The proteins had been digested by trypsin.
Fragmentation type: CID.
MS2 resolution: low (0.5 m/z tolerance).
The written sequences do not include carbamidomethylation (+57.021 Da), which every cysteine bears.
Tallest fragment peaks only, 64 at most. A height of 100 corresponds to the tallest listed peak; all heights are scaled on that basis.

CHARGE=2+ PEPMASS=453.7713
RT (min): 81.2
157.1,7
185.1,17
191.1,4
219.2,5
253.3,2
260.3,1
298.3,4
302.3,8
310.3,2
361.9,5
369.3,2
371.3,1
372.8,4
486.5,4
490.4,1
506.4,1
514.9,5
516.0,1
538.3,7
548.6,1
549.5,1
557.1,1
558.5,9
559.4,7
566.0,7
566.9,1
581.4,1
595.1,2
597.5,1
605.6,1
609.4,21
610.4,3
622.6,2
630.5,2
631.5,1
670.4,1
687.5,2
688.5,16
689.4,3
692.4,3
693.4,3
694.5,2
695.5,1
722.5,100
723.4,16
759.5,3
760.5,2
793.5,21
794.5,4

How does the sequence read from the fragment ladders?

Precursor m/z = 453.7713, charge = 2+, neutral mass = 905.528 Da.

y ladder, starting at 19.018 for water plus a proton, read from the C-terminus:
y2 310.3: +291.3 = a gap that could be C(+57.02) + M, or K/Q + Y
y4 538.3: +228.0 = a gap that could be D + L/I, or E + V, or M + P, or N + N
y5 609.4: +71.1 = A
y6 722.5: +113.1 = L/I
y7 793.5: +71.0 = A
Going from the last y ion to the whole peptide (MH+): 113.0 = L/I

The b ladder begins at 1.007 (a proton) and is read from the N-terminus:
b2 185.1: +184.1 = a gap that could be A + L/I, or P + S
b3 298.3: +113.2 = L/I
b4 369.3: +71.0 = A
b ion 760.5: +391.2 = an unresolved gap
Last b -> MH+ - H2O (whole peptide): 128.0 = K/Q

b 760.5 plus y 310.3 differs from the neutral mass plus two protons by 163.3 = Y

Putting the steps together: LALA<gap 228.0>Y(K/Q). This is not a full sequence. Each L may be isoleucine.

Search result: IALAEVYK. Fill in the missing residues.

228.0 Da is EV, whose residues add up to 228.111.
Whole peptide: calculated 905.522 Da, measured 905.528.

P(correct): 99%
Annotated peaks:
310.3,y(2)
538.3,y(4)
609.4,y(5)
722.5,y(6)
361.9,y(6)(2+)
793.5,y(7)
185.1,b(2)
298.3,b(3)
369.3,b(4)
760.5,b(7)
157.1,a(2)
610.4,y(5) M+1
723.4,y(6) M+1
794.5,y(7) M+1